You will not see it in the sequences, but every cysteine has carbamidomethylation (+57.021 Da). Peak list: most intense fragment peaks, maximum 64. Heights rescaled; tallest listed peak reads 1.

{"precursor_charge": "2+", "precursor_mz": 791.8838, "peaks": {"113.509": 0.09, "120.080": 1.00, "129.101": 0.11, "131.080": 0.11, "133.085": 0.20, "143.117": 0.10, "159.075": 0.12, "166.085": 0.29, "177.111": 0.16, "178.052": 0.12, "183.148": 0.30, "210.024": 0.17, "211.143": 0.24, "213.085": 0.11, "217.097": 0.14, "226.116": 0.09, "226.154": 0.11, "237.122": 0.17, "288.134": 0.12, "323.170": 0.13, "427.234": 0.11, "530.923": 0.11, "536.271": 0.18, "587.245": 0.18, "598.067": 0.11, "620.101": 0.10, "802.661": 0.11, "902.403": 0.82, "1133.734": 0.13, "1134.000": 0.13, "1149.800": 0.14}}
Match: KPDDMPAFPLFSAF
Certainty: fairly high
Modified residues: none
Molecular formula: C76H107N15O20S
Precursor mass error: -0.4 ppm
Matched intensity: 60%
Bonds covered: 5 of 13
Peptide ends: one end was not made by the enzyme
Fragment annotation: 120.080 = imm(F), 131.080 = int. SA-CO, 159.075 = int. SA, 166.085 = y(1), 183.148 = int. PL-CO, 211.143 = int. PL, 213.085 = int. PD, 226.154 = b(2), 237.122 = y(2), 323.170 = b(3)-H2O, 587.245 = b(5), 902.403 = b(8)

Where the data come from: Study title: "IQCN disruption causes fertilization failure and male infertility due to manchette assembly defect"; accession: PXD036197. Derived from Mus musculus. Sample conditions: strain: C57BL/6J; material: testis; time: 8 weeks of age; extract: calmodulin immunoprecipitation eluate. Proteins were digested with trypsin. MS used: Q Exactive HF. Where isotope peaks gave a fragment's charge, it was converted to its singly charged m/z.